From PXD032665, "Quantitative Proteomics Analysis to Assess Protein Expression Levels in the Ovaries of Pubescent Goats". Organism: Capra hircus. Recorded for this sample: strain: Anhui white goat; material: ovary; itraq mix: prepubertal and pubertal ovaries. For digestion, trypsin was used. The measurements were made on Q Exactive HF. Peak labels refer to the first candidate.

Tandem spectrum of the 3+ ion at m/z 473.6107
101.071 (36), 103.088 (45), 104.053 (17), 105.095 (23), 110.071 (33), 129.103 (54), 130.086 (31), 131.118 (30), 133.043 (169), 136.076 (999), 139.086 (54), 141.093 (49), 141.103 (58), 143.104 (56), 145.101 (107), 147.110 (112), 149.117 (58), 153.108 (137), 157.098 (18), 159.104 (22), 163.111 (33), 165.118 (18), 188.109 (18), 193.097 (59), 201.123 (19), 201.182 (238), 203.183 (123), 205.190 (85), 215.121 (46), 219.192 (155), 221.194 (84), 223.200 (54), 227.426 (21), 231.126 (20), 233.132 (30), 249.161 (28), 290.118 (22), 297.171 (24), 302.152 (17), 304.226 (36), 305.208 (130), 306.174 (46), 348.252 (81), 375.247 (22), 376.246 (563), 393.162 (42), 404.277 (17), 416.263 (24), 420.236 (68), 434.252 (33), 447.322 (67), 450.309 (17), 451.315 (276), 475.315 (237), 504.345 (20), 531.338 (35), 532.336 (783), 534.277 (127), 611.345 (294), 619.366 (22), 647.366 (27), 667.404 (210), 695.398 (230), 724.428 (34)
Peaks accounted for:
m/z 129.103: int VG-CO
m/z 133.043: Imm-C(cam)
m/z 136.076: Imm-Y
m/z 157.098: int VG
m/z 305.208: tag ion
m/z 306.174: y(2)++
m/z 348.252: a(1)
m/z 376.246: b(1)
m/z 447.322: a(2)
m/z 451.315: y(1)
m/z 475.315: b(2)
m/z 504.345: a(3)
m/z 532.336: b(3)
m/z 611.345: y(2)
m/z 667.404: a(4)
m/z 695.398: b(4)
m/z 724.428: y(3)
Best match: [iTRAQ8plex]-AVGYIC[Carbamidomethyl]K[iTRAQ8plex]
Confidence: 99%
Theoretical neutral mass: 1417.8213 Da; Matched intensity: 63%; From protein: N-acylneuraminate cytidylyltransferase (CMAS, A0A452DPA1); Location: 400-406; Taxon: Capra hircus; Observed mass: 1417.810 Da; Residues whose order the peaks leave open: none